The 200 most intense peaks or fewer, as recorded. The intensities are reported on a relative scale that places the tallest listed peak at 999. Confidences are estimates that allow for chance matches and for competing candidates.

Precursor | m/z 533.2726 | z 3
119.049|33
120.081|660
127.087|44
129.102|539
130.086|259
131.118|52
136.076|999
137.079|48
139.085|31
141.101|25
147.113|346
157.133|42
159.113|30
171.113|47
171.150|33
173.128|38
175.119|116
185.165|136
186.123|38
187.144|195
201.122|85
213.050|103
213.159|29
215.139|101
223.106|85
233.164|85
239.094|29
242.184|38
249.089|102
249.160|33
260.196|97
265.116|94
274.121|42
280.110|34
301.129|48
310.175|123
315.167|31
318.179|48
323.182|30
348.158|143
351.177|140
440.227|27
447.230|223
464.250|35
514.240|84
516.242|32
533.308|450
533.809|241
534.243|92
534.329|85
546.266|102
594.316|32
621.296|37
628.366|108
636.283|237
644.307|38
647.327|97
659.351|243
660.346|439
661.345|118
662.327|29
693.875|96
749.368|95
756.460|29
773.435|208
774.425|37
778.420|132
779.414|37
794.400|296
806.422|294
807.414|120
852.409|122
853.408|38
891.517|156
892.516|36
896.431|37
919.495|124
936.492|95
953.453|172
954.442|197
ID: M[Oxidation]TVVQSYIGGVHYK
Reliability: high
Mods: oxidation on M1
Molecular formula: C72H112N18O21S
Intensity explained: 38%
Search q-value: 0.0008
Species: Dreissena polymorpha
Residues whose order the peaks leave open: M1-T2, Q5-S6, G9-H12
Fragment assignments: 129.10 y1-18, 130.09 y1-17, 136.08 imm. Y, 137.08 imm. Y isotope, 147.11 y1, 249.09 b2, 310.18 y2, 315.17 internal VQS, 348.16 b3, 351.18 internal GGVH, 447.23 b4, 644.31 b6-18, 660.35 y6, 661.35 y6 isotope, 662.33 b6, 773.44 y7, 936.49 y8

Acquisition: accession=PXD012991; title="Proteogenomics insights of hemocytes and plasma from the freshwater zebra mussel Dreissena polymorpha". Derived from Dreissena polymorpha. Digestion: trypsin. The experiment used Q Exactive as its mass spectrometer.